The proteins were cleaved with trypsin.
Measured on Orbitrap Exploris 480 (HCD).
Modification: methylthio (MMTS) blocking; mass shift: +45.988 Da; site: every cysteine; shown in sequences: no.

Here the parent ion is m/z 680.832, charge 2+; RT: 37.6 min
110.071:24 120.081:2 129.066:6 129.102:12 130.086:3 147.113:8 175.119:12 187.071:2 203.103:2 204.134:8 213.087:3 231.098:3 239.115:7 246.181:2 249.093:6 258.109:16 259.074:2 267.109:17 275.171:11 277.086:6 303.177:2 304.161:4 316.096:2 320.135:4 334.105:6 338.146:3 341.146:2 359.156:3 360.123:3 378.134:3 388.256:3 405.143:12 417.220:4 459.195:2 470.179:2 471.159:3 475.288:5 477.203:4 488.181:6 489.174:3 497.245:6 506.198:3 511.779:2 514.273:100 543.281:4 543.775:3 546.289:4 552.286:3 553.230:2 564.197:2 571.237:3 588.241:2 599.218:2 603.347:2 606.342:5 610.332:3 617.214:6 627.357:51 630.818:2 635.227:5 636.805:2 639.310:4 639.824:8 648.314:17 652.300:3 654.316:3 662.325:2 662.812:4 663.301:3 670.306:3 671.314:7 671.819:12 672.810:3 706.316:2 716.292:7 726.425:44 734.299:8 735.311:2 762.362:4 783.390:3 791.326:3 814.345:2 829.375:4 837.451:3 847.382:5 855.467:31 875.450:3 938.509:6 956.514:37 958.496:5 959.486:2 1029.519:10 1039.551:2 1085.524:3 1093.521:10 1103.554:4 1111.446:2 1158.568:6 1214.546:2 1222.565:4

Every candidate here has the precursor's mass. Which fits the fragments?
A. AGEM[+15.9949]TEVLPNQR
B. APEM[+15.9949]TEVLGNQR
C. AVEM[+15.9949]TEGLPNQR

A; AGEM[+15.9949]TEVLPNQR. b and y ion matches: 14 for A, 3 for B and 7 for C.

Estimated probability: 99%
Assigned peaks: 129.066 [b2], 175.119 [y1], 187.071 [internal GE], 203.103 [internal TE-CO], 213.087 [internal TE-H2O], 231.098 [internal TE], 258.109 [b3], 259.074 [internal EM[+15.9949]-H2O], 277.086 [internal EM[+15.9949]], 303.177 [y2], 316.096 [internal GEM[+15.9949]-H2O], 334.105 [internal GEM[+15.9949]], 341.146 [b4-CH4SO], 360.123 [internal EM[+15.9949]T-H2O], 378.134 [internal EM[+15.9949]T], 405.143 [b4], 417.220 [y3], 477.203 [internal M[+15.9949]TEV], 488.181 [b5-H2O], 497.245 [y4-NH3], 514.273 [y4], 571.237 [b6-CH4SO], 610.332 [y5-NH3], 627.357 [y5], 670.306 [b7-CH4SO], 671.819 [precursor-H2O++], 716.292 [b7-H2O], 726.425 [y6], 734.299 [b7], 783.390 [b8-CH4SO], 829.375 [b8-H2O], 837.451 [y7-H2O], 847.382 [b8], 855.467 [y7], 938.509 [y8-H2O], 956.514 [y8], 1039.551 [y9-CH4SO], 1103.554 [y9]